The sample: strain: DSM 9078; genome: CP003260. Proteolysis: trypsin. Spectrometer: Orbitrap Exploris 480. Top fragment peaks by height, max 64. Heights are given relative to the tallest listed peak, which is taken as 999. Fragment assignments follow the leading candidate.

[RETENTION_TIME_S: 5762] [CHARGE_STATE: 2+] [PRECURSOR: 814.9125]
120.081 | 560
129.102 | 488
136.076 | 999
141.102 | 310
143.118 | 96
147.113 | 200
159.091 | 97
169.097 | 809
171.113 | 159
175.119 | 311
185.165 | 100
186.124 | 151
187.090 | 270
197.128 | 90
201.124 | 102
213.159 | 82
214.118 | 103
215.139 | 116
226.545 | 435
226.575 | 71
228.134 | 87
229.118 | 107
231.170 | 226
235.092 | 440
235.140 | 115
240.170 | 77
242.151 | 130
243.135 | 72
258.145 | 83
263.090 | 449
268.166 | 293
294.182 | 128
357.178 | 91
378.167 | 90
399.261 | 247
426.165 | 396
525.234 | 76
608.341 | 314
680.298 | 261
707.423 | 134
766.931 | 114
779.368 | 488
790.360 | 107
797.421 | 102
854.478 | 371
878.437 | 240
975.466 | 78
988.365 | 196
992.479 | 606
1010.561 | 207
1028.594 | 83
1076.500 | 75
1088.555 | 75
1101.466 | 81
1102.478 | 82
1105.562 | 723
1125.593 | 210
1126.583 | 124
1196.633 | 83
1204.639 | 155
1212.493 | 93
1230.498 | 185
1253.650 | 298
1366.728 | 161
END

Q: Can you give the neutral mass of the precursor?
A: By the relation M = (m/z − 1.00728) × 2, M is 1627.810 Da.

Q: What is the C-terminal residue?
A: Residue: lysine (K).

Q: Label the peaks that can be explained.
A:
- 120.081: F immonium
- 129.102: y1-H2O
- 147.113: y1
- 235.092: a2
- 242.151: internal LGA
- 258.145: internal SGI
- 263.090: b2
- 294.182: y2
- 357.178: internal LGAD
- 608.341: y6
- 854.478: y8
- 1010.561: y10
- 1125.593: y11
- 1196.633: y12
- 1253.650: y13
- 1366.728: y14

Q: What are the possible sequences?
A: MMLGADGVFVGSGIFK (prob. 99%)